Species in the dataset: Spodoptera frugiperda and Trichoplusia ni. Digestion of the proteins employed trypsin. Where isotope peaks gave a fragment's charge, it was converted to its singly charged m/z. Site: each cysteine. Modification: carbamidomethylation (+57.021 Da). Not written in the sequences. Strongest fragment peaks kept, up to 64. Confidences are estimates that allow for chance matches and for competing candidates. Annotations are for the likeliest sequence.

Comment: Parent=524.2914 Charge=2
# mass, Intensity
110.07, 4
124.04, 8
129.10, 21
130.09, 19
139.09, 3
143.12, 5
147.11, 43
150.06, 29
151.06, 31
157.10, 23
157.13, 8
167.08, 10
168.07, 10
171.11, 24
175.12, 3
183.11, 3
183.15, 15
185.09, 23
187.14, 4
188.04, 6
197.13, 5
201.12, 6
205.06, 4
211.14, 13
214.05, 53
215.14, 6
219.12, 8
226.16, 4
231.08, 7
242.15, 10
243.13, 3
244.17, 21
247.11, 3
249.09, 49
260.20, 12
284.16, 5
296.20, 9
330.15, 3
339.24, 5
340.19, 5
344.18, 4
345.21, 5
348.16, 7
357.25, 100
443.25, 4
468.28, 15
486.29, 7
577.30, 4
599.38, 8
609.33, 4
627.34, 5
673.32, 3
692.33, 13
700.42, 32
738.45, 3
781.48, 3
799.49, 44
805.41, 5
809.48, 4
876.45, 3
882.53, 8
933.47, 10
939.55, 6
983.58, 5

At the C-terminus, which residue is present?
It is lysine (K).

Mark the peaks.
y1 +K = 147.11, y2 +L = 260.20, y3 +P = 357.25, y4 +E = 486.29, y5 +L = 599.38, y6 +T = 700.42, y7 +V = 799.49, b2 +TM(+15.99) = 249.09, b3 +V = 348.16, y1-18 = 129.10, y1-17 = 130.09, y3-18 = 339.24, y4-18 = 468.28, y7-18 = 781.48, y8-64 = 882.53, b2-64 = 185.09, b2-18 = 231.08, b3-64 = 284.16, b3-18 = 330.15, b6-64 = 627.34, b6-18 = 673.32, internal VT-18 = 183.11, internal PL-28 = 183.15, internal TL-28 = 187.14, internal TL-18 = 197.13, internal VT = 201.12, internal PL = 211.14, internal TL = 215.14, internal M(+15.99)V-28 = 219.12, internal LE = 243.13, internal M(+15.99)V = 247.11, internal LEP = 340.19, internal TLE = 344.18, internal VTLE = 443.25

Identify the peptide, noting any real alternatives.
{"TM(+15.99)VTLEPLK": 0.99}

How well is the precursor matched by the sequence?
With a calculated m/z of 524.2914, the error comes to +0.1 ppm.

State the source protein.
Probable glutamine--tRNA ligase (LOC118263584, A0A9R0F5V4, Spodoptera frugiperda), residues 580 to 588; number of other genes with the same peptide: 1.